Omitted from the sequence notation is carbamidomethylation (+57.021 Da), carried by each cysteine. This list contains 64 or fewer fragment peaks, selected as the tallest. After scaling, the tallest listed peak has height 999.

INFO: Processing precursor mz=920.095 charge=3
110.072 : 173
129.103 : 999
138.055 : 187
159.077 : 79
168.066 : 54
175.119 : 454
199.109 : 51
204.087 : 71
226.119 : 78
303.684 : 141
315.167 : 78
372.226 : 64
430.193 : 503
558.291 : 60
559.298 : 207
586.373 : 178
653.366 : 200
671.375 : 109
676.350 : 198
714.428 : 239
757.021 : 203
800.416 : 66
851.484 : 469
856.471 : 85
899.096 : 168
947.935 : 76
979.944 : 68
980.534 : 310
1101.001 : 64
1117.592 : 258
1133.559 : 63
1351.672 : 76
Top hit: DAKDKLESEM(ox)EDAYHEHQANLLR, probability 0.99
Molecular formula: C115H180N34O43S
Calculated monoisotopic mass: 2757.2664 Da
Share of listed intensity explained: 65%
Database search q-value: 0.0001
From protein: Splicing factor, proline- and glutamine-rich (SFPQ, P23246)
Protein positions: 514-536
Taxon: Homo sapiens
What each peak is:
110.072 : 173 (imm H)
129.103 : 999 (none)
138.055 : 187 (none)
159.077 : 79 (a2)
168.066 : 54 (none)
175.119 : 454 (y1)
199.109 : 51 (none)
204.087 : 71 (none)
226.119 : 78 (none)
303.684 : 141 (none)
315.167 : 78 (b3)
372.226 : 64 (KDK internal)
430.193 : 503 (b4)
558.291 : 60 (b5)
559.298 : 207 (y9^2)
586.373 : 178 (y5)
653.366 : 200 (b6-H2O)
671.375 : 109 (b6)
676.350 : 198 (y11^2)
714.428 : 239 (y6)
757.021 : 203 (none)
800.416 : 66 (b7)
851.484 : 469 (y7)
856.471 : 85 (none)
899.096 : 168 (none)
947.935 : 76 (y16-CH4SO^2)
979.944 : 68 (y16^2)
980.534 : 310 (y8)
1101.001 : 64 (y18^2)
1117.592 : 258 (y9)
1133.559 : 63 (none)
1351.672 : 76 (y11)

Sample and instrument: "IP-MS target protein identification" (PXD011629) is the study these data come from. Sample details: material: SDS-PAGE gel band of immunoprecipitate; treatment: immunoprecipitation with monoclonal antibody; extract: antibody pull-down, in-gel digest. Cleavage enzyme: trypsin. These are HCD spectra.